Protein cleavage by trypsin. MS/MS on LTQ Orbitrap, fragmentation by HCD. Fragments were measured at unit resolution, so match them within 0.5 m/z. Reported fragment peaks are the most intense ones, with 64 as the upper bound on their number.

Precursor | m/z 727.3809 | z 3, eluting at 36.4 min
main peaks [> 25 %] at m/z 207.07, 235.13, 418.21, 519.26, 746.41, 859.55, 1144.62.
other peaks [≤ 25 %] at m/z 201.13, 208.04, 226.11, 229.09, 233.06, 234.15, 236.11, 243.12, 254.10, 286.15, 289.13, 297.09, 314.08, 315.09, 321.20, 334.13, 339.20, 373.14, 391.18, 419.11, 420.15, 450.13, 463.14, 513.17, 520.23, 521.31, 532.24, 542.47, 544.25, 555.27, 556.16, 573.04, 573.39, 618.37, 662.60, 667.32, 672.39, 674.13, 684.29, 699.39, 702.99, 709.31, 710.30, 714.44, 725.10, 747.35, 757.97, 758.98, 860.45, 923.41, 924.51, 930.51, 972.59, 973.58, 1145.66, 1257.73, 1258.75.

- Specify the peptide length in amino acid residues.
  20 residues.

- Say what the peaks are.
  a2 (207.07); y2 (234.15); b2 (235.13); y3 (321.20); b3 (334.13); y4 (418.21); y4 M+1 (419.11); b4 (463.14); y5 (519.26); y5 M+1 (520.23); y11^2+ (573.04); y6 (618.37); y13^2+ (702.99); y7 (746.41); y7 M+1 (747.35); y8 (859.55); y8 M+1 (860.45); b8 (923.41); b17^2+ (930.51); y9 (972.59); y11 (1144.62); y11 M+1 (1145.66); y12 (1257.73); y12 M+1 (1258.75)

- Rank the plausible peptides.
  AYVEANQM[Oxidation]LGDLIKVTPSSK
Certainty: firm, 99%

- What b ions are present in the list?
  b2, b3, b4, b8 and b17.

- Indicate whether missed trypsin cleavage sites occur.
  n = 1; after K14.

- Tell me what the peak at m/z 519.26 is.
  The identity of the m/z 519.26 peak is y5: the last 5 residues (TPSSK), charge 1+.